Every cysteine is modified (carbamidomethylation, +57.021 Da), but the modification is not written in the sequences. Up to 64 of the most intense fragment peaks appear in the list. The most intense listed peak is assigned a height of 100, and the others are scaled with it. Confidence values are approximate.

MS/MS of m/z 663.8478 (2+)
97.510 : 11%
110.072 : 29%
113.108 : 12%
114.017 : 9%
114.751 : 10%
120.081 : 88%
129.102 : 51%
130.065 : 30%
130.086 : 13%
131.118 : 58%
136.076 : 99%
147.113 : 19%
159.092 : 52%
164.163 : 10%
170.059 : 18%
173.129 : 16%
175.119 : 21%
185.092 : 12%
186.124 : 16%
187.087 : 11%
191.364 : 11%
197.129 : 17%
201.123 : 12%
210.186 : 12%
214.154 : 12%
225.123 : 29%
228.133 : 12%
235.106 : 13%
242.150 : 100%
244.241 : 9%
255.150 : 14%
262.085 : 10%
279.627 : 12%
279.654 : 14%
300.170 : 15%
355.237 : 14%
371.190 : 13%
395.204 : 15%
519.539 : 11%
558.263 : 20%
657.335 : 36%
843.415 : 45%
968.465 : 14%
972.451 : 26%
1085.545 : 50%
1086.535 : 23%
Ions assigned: y1 175.119; y3 395.204; y4 558.263; y5 657.335; y6 843.415; y7 972.451; y8 1085.545; b2 242.150; b3 355.237; b2-NH3 225.123; a2 214.154; internal QLE 371.190; imm(Y) 136.076; imm(W) 159.092
Hits:
#1 LQLEWVYGYR [99%]
Formula: C64H91N15O16 | Error: +3.2 ppm | Matched intensity: 46% | Bond coverage: 7 of 9 | Taxon: Elysia crispata | Residues the ladder does not order: L1-Q2, G8-Y9

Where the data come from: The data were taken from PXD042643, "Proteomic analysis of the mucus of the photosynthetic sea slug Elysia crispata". The biological material was derived from Elysia crispata. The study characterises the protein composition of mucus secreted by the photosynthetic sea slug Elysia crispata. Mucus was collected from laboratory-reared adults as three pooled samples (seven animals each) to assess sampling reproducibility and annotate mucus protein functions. Mucus extracted in Tris/urea/SDS buffer, reduced, alkylated, acetone-precipitated; SDS-PAGE, in-gel trypsin digestion; nanoLC (EASY-Spray C18, 120 min gradient) on Q Exactive Orbitrap MS/MS. The sample: material: mucus; time: adult. The enzyme used for digestion was trypsin. Acquisition: HCD on Q Exactive.